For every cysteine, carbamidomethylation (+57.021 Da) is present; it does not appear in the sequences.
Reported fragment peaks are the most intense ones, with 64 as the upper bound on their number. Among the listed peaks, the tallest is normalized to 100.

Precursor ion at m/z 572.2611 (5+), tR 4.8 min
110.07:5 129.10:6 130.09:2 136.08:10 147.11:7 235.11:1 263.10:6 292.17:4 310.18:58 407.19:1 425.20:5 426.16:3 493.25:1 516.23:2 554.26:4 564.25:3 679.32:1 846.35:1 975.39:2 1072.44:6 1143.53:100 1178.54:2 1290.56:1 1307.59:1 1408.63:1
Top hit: none found

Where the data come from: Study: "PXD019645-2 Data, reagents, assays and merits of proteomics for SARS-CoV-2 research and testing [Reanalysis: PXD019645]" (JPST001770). Peptides were produced with trypsin as the protease. Instrument for these spectra: Orbitrap Fusion Lumos.